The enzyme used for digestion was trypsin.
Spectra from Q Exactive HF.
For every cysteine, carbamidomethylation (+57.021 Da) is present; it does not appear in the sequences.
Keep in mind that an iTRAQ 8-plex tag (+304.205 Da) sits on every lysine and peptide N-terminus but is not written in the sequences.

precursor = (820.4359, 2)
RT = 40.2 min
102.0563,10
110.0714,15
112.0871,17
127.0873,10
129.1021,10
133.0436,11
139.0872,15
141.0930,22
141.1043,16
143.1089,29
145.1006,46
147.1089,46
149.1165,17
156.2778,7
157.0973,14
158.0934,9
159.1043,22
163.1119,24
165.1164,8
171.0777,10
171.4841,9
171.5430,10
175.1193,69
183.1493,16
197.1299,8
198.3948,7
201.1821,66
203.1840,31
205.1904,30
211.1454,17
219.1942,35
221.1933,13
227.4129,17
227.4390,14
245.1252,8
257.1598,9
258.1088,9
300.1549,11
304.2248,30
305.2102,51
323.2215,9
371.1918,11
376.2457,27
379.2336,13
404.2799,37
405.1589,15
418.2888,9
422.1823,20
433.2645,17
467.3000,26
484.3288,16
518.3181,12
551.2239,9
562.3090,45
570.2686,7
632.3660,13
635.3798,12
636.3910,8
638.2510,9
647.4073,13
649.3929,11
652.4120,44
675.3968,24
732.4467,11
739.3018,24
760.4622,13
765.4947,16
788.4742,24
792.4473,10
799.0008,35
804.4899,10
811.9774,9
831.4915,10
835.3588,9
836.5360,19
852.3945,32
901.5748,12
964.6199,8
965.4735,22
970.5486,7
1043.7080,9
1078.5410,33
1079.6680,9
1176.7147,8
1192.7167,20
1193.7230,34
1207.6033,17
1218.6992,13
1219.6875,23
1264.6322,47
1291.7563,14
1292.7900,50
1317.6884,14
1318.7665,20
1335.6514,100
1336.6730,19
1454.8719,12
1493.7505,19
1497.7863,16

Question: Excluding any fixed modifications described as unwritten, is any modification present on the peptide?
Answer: Negative.

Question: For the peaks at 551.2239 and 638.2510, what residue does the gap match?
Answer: Here the gap is 87.0271, a match for serine (S) with its residue mass of 87.0320.

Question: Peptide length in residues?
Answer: 12 residues long.

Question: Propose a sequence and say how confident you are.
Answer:
* AGELILTSECSR [99%]

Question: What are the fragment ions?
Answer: 175.1193 -> y1, 422.1823 -> y3, 551.2239 -> y4, 638.2510 -> y5, 739.3018 -> y6, 852.3945 -> y7, 965.4735 -> y8, 1078.5410 -> y9, 1207.6033 -> y10, 1264.6322 -> y11, 376.2457 -> b1, 433.2645 -> b2, 562.3090 -> b3, 675.3968 -> b4, 788.4742 -> b5, 901.5748 -> b6, 1218.6992 -> b9, 158.0934 -> y1-NH3, 245.1252 -> y2-NH3, 405.1589 -> y3-NH3, 835.3588 -> y7-NH3, 647.4073 -> a4, 300.1549 -> int. GEL, 102.0563 -> Imm-E, 112.0871 -> Imm-R-NH3, 133.0436 -> Imm-C(cam), 305.2102 -> tag ion